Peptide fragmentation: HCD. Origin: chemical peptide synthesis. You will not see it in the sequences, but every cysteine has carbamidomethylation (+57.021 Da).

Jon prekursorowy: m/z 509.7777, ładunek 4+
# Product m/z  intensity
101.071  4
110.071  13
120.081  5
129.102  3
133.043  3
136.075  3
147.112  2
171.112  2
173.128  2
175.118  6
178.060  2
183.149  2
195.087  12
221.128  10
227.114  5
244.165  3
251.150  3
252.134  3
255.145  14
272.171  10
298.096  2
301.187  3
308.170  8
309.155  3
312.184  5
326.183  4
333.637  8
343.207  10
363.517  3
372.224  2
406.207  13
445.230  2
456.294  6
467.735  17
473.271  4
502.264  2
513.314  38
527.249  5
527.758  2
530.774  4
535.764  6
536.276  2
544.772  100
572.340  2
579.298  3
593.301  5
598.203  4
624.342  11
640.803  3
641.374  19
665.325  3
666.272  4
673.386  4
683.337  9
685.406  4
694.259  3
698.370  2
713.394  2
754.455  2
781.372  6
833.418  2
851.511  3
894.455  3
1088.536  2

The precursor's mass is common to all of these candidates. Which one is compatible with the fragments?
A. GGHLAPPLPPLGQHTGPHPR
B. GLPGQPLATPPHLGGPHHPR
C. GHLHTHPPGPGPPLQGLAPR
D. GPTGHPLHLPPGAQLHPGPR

GHLHTHPPGPGPPLQGLAPR (C). Tally of matched b and y ions: 2 for A, 3 for B, 18 for C and 2 for D.

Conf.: secure
Peak identities: 175.12 [y1+] | 272.17 [y2+] | 343.21 [y3+] | 456.29 [y4+] | 513.31 [y5+] | 641.37 [y6+] | 754.46 [y7+] | 851.51 [y8+] | 195.09 [b2+] | 308.17 [b3+] | 445.23 [b4+] | 683.34 [b6+] | 467.74 [b9++] | 1088.54 [b11+] | 544.77 [b11++] | 363.52 [b11+++] | 593.30 [b12++] | 698.37 [b14++] | 255.15 [y2-NH3+] | 326.18 [y3-NH3+] | 624.34 [y6-NH3+] | 665.33 [b6-H2O+] | 535.76 [b11-H2O++] | 171.11 [GL internal] | 251.15 [HL internal] | 252.13 [PPG internal] | 309.16 [PGPG internal] | 406.21 [PPGPG internal] | 101.07 [immonium Q] | 110.07 [immonium H]